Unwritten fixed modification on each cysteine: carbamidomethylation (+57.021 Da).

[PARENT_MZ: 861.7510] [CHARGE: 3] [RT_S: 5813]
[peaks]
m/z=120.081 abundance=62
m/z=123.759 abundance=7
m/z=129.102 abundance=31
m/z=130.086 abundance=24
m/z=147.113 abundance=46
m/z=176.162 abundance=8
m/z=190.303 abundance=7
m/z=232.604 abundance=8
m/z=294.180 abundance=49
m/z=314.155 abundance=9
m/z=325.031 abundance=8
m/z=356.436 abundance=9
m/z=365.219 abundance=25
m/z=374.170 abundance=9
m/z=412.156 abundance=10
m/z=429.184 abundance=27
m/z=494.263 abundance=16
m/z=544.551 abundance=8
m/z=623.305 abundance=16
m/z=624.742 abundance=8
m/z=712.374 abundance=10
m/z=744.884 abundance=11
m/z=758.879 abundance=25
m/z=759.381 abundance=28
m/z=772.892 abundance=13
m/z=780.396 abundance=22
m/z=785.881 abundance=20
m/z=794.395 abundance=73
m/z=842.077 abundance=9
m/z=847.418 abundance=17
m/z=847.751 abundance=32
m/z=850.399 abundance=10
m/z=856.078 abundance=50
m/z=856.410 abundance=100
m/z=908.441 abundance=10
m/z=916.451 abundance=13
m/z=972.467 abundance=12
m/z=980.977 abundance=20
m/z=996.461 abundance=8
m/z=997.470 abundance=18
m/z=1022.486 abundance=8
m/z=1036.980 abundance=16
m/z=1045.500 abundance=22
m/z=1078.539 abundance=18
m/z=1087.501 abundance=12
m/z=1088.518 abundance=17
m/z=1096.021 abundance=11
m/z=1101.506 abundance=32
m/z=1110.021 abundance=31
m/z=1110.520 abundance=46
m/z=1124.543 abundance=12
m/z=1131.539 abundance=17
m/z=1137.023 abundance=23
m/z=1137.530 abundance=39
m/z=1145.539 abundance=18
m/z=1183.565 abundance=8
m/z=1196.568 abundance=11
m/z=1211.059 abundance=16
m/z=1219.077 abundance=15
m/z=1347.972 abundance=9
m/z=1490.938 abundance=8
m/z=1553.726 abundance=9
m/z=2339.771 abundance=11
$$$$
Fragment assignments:
| m/z | ion |
|---|---|
| 147.113 | y1 |
| 294.180 | y2 |
| 365.219 | y3 |
| 494.263 | y4 |
| 623.305 | y5 |
| 996.461 | y8 |
| 314.155 | b3 |
| 429.184 | b4 |
| 712.374 | b7 |
| 758.879 | b14^2 |
| 794.395 | b15^2 |
| 980.977 | b18^2 |
| 1045.500 | b19^2 |
| 1110.021 | b20^2 |
| 1145.539 | b21^2 |
| 1219.077 | b22^2 |
| 129.102 | y1-18 |
| 130.086 | y1-17 |
| 1183.565 | y22-18^2 |
| 412.156 | b4-17 |
| 785.881 | b15-17^2 |
| 972.467 | b18-17^2 |
| 1036.980 | b19-17^2 |
| 1101.506 | b20-17^2 |
| 1137.023 | b21-17^2 |
| 856.078 | p-17^3 |
| 374.170 | internal PFE |
| 120.081 | F immonium |
| 759.381 | b14^2 isotope |
| 856.410 | p-17^3 isotope |
| 1110.520 | b20^2 isotope |
| 1137.530 | b21-17^2 isotope |
Call: [+43.0058]-RGGDLGLFGRGQMQAPFEEEAFK, 50%; alternatively other, 50%
Observed mass: 2582.231 Da

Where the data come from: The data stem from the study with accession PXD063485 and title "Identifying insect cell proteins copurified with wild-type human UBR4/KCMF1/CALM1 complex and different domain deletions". Origin (species): Trichoplusia ni. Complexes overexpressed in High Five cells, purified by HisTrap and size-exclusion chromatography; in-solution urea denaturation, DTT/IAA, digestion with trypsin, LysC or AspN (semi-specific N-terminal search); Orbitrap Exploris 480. Experimental condition: strain: High Five cells; material: purified recombinant human UBR4/KCMF1/CALM1 complex with copurified insect proteins; extract: HisTrap affinity and size-exclusion purification. For digestion, trypsin was used. Measured on Orbitrap Exploris 480 (HCD).